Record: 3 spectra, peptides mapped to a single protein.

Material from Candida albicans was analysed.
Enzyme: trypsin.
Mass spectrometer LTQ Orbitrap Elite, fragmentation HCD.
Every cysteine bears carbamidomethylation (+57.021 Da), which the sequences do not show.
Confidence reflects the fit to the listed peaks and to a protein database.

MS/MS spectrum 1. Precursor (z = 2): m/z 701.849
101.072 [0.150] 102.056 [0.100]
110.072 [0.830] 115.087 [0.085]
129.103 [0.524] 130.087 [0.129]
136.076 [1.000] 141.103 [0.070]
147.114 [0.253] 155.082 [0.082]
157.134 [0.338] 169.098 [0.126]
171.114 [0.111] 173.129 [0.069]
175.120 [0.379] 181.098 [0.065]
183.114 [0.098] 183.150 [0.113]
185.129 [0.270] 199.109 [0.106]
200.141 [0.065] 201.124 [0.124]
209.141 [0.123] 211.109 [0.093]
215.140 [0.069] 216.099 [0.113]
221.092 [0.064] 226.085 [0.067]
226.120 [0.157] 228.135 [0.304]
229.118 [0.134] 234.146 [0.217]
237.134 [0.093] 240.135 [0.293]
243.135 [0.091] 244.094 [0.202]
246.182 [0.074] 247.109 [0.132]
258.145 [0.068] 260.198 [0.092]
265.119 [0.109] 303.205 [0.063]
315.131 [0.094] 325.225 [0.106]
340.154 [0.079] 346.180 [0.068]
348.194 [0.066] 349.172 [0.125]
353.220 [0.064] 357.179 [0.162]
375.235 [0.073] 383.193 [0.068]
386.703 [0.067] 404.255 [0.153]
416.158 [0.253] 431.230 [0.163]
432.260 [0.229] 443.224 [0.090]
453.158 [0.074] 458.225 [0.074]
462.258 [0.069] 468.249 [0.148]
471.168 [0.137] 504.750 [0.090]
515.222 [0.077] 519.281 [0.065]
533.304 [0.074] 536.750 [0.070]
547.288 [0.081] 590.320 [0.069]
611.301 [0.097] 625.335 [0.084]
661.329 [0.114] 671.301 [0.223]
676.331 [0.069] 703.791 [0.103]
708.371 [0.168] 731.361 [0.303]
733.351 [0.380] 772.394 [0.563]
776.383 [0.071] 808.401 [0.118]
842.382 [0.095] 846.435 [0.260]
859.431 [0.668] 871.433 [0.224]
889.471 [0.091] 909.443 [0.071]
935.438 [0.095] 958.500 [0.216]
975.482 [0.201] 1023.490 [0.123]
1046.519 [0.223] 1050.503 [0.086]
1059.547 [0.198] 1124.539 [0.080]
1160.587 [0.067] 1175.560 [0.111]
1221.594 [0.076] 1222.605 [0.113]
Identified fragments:
175.120  y1
375.235  y3
432.260  y4
547.288  y5
676.331  y6
733.351  y7
846.435  y8
975.482  y9
1046.519  y10
1175.560  y11
228.135  b2
357.179  b3
211.109  b2-NH3
340.154  b3-NH3
200.141  a2
102.056  immonium E
Best candidate: INEAELGEDGSIR
Probability correct: 0.99

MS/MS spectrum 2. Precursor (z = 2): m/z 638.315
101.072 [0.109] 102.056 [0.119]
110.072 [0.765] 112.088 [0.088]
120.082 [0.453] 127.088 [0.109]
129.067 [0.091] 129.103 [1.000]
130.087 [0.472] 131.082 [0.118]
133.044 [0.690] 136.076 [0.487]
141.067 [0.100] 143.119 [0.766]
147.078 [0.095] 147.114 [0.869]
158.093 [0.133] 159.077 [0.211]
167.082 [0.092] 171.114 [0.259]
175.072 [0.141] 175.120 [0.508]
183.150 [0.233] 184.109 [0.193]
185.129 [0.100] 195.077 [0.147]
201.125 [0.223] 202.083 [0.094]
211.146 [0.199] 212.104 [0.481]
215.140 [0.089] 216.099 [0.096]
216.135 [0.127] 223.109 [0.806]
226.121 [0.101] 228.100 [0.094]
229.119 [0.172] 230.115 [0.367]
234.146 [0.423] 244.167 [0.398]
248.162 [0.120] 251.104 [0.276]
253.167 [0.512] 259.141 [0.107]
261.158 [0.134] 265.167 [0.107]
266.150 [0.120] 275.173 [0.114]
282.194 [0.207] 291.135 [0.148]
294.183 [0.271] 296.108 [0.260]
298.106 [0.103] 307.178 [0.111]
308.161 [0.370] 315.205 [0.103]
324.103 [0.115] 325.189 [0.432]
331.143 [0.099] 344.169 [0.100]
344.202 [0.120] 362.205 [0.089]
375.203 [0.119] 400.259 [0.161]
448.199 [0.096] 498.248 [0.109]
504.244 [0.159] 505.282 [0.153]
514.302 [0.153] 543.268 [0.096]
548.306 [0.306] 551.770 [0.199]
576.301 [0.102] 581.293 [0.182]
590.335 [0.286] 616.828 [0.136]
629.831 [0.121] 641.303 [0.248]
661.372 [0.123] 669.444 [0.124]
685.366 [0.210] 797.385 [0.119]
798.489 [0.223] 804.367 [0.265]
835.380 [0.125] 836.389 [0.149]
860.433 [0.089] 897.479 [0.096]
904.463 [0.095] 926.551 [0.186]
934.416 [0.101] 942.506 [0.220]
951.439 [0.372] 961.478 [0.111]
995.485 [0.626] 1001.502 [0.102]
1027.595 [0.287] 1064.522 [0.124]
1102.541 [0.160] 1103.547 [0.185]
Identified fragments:
147.114  y1
261.158  y2
375.203  y3
504.244  y4
641.303  y5
804.367  y6
951.439  y7
1064.522  y8
581.293  y9++
212.104  b2
325.189  b3
129.103  y1-H2O
130.087  y1-NH3
934.416  y7-NH3
195.077  b2-NH3
307.178  b3-H2O
308.161  b3-NH3
184.109  a2
448.199  int FYH
102.056  immonium E
110.072  immonium H
120.082  immonium F
136.076  immonium Y
Best candidate: NPLFYHENNK
Probability correct: 0.99
Likely also present: GLCGSIHSQVSK/2 at m/z 636.83, with b2 171.114, y2 234.146, b3 331.143, y5 548.306, y6 685.366, y9 942.506, y10 1102.541

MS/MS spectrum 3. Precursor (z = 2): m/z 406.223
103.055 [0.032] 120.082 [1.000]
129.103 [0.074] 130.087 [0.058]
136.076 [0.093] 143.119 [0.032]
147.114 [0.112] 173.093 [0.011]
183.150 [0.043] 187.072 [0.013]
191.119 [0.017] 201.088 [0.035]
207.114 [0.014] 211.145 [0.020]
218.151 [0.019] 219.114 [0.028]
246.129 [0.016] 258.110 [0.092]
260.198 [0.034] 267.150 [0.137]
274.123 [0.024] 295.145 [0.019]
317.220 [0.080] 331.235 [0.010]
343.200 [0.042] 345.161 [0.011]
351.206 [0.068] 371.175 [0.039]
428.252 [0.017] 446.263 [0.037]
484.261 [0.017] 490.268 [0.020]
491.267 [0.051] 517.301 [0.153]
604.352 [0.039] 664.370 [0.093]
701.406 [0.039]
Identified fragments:
147.114  y1
260.198  y2
317.220  y3
446.263  y4
517.301  y5
664.370  y6
295.145  b2
129.103  y1-H2O
130.087  y1-NH3
428.252  y4-H2O
267.150  a2
173.093  int AE-CO
187.072  int EG
191.119  int FA-CO
201.088  int AE
219.114  int FA
258.110  int AEG
120.082  immonium F
Best candidate: FFAEGIK
Probability correct: 0.99

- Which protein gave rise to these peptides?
  Mitochondrial 37S ribosomal protein MRP51 (CAALFM_C204790CA, A0A1D8PH91).

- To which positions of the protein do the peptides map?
  NPLFYHENNK (109-118), INEAELGEDGSIR (305-317), FFAEGIK (318-324).

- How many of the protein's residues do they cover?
  The peptides cover 30 of the 368 residues, i.e. 8%.